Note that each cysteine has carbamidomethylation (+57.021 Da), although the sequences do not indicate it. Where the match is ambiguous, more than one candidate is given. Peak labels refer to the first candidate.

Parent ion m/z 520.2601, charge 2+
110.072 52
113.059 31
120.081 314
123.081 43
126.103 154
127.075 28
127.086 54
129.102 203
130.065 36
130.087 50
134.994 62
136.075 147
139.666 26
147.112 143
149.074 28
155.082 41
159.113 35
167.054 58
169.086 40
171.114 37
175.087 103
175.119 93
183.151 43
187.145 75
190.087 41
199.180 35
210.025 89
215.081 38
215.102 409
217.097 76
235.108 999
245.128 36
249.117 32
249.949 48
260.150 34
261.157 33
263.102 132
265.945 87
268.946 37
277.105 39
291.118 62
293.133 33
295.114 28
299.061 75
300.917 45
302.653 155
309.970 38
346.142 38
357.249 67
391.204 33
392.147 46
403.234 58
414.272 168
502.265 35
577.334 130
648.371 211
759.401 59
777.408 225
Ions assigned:
120.08 → Imm-F
127.09 → internal GP-CO
129.10 → y1-H2O
130.09 → y1-NH3
136.08 → Imm-Y
147.11 → y1
155.08 → internal GP
235.11 → a2
263.10 → b2
357.25 → y3
392.15 → b3
414.27 → y4
577.33 → y5
648.37 → y6
759.40 → y7-H2O
777.41 → y7
Rank 1: DFEAYGPIK, 99%
Formula: C49H70N10O15
Matched intensity: 54%
Cleavages seen: 6 of 8
Protein match: RRM domain-containing protein (LOC100822879, I1I596)
Neutral mass: 1038.506 Da
Order not fixed by the main ion series: D1-F2, P7-I8

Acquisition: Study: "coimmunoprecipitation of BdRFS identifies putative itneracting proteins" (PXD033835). Sample organism: Brachypodium distachyon. Experimental condition: material: leaf; health: healthy; extract: co-immunoprecipitation eluate, in-gel trypsin digest. Proteolysis was carried out with trypsin. Recorded with HCD fragmentation (instrument: Q Exactive HF).